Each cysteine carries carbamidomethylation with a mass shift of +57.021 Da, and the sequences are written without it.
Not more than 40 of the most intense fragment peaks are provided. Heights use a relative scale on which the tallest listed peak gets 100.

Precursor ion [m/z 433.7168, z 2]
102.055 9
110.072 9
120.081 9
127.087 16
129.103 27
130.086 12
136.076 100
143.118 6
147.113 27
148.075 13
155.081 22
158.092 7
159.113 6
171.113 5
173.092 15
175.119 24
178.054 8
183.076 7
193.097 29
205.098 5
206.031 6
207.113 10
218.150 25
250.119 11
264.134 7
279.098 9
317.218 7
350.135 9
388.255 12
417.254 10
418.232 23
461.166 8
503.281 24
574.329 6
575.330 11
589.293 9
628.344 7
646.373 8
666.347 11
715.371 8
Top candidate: EAYDAVAK
Posterior probability: 0.99
Lower-ranked matches: none
Formula: C38H59N9O14; Precursor error: +1.0 ppm; Share of listed intensity explained: 54%; Bonds covered: 6 of 7; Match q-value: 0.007; Protein: C3H1-type domain-containing protein (Zc3h7a, Q3UBH9); Location: 141-148; Organism: Mus musculus; Order taken from the database: E1-A2
Assignments:
mz,ion
102.055,a1+
129.103,y1-H2O+
130.086,y1-NH3+
136.076,Imm-Y
143.118,int. AV-CO
147.113,y1+
171.113,int. AV
173.092,a2+
183.076,b2-H2O+
218.150,y2+
279.098,int. YD
317.218,y3+
350.135,int. AYD
388.255,y4+
461.166,b4-H2O+
503.281,y5+
666.347,y6+

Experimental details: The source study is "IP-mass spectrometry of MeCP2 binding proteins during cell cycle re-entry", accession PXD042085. Origin (species): Mus musculus. Recorded for this sample: strain: NIH3T3; material: cells; time: 9 hours. The peptides come from proteins digested with trypsin. The instrument used was Q Exactive.